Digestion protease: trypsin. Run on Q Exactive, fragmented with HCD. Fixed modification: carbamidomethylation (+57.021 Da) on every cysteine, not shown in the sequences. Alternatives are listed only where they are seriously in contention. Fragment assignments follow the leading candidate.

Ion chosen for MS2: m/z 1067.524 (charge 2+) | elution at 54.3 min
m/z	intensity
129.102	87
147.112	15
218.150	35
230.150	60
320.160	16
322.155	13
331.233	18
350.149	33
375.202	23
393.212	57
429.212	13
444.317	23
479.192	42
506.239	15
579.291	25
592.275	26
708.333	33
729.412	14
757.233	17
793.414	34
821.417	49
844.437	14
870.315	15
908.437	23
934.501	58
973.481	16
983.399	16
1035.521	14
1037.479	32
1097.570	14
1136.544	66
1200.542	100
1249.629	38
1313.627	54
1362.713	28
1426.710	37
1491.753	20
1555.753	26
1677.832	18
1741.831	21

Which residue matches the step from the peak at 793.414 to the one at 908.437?
Observed difference: 115.023. Matching residue: aspartate (D). Residue mass: 115.027.

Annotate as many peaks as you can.
mz,ion
147.112,y1 +K
218.150,y2 +A
331.233,y3 +I
444.317,y4 +L
793.414,y7 +SM[+15.9949]D
908.437,y8 +D
1037.479,y9 +E
1200.542,y10 +Y
1313.627,y11 +I
1426.710,y12 +L
1555.753,y13 +E
1741.831,y14 +W
230.150,b2 +TK
393.212,b3 +Y
579.291,b4 +W
708.333,b5 +E
821.417,b6 +L
934.501,b7 +I
1097.570,b8 +Y
129.102,y1-H2O
729.412,y7-CH4SO
844.437,y8-CH4SO
973.481,y9-CH4SO
1136.544,y10-CH4SO
1249.629,y11-CH4SO
1362.713,y12-CH4SO
1491.753,y13-CH4SO
1677.832,y14-CH4SO
375.202,b3-H2O
1035.521,precursor-CH4SO++
322.155,YW-CO internal
350.149,YW internal
429.212,WEL internal
479.192,YWE internal
592.275,YWEL internal

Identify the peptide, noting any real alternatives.
  TKYWELIYEDSM[+15.9949]DLIAK (confident, 99%)

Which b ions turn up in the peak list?
b2, b3, b4, b5, b6, b7 and b8.

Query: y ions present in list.
y1, y2, y3, y4, y7, y8, y9, y10, y11, y12, y13 and y14.